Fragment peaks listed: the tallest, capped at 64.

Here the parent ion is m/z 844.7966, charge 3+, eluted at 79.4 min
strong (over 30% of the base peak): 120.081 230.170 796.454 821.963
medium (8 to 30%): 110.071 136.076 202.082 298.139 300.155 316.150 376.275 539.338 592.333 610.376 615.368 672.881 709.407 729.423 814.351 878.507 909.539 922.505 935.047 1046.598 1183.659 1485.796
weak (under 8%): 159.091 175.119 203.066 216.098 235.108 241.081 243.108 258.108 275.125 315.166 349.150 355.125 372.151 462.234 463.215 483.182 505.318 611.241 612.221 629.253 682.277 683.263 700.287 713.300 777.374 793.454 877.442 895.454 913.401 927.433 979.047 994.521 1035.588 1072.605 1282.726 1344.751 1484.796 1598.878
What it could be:
* DSIFSNLIGQLDYK[TMT6plex]GFEK[TMT6plex], probability 0.99
Modified residues: a TMT 6/10/11-plex tag on K14 and a TMT 6/10/11-plex tag on K18 | Theoretical neutral mass: 2531.3677 Da | Precursor mass error: +0.1 ppm | Intensity explained: 54% | Species: Mus musculus | Observed mass: 2531.368 Da | Order not fixed by the main ion series: D1-S2, S5-N6, Y13-K14, G15-F16
Peaks accounted for: y1 376.275, y2 505.318, y4 709.407, y6++ 615.368, y7 1344.751, y7++ 672.881, y8++ 729.423, y9++ 793.454, y10++ 821.963, y11++ 878.507, y12++ 935.047, y14++ 1035.588, b2 203.066, b3 316.150, b4 463.215, b7 777.374, b3-H2O 298.139, int SN 202.082, int FS 235.108, int SNL 315.166, int FSN 349.150, int IFSN 462.234, Imm-F 120.081, Imm-Y 136.076, whole tag 230.170

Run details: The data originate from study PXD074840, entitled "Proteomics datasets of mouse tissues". Source species: Mus musculus. Protease used: trypsin. Instrument: Orbitrap Exploris 240 (fragmentation by HCD).